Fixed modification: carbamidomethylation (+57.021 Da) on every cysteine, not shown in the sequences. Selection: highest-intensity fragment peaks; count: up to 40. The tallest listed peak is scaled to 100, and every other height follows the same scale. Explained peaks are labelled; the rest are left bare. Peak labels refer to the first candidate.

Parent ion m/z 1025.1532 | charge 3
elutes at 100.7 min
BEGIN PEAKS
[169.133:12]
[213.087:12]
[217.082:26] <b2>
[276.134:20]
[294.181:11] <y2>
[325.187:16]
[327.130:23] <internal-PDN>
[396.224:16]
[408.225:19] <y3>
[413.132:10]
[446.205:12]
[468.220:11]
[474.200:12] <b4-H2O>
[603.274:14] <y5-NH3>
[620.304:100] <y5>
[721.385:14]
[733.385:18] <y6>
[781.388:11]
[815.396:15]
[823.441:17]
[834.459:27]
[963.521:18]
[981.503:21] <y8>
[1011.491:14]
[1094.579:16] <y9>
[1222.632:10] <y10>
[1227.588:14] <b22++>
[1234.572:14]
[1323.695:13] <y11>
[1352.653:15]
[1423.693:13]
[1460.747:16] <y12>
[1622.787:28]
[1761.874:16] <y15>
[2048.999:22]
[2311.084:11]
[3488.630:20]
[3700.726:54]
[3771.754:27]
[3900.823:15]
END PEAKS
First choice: TDFQEGDAATLYN[+0.9840]SVHTQIFTLPDNFK, 0.85
Precursor error: +0.8 ppm; Explained intensity: 43%; Bond coverage: 11 of 26; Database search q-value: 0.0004; Protein match: Persulfide dioxygenase ETHE1, mitochondrial (g.29162, A0A1B6FJV1); Location: 204-230; Precursor neutral mass: 3072.438 Da; Stretches of unproven order: T1-D2, F3-Y12, N13-V15, F20-T21, P23-D24, F26-K27

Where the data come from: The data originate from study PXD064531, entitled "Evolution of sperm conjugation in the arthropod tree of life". Sample details: organism: Cuerna striata; material: spermatostyles (pooled from several males); extract: SDS-PAGE gel slice, in-gel tryptic digest; fraction: gel slice 2. enzyme=trypsin. Instrument = Orbitrap Fusion Lumos.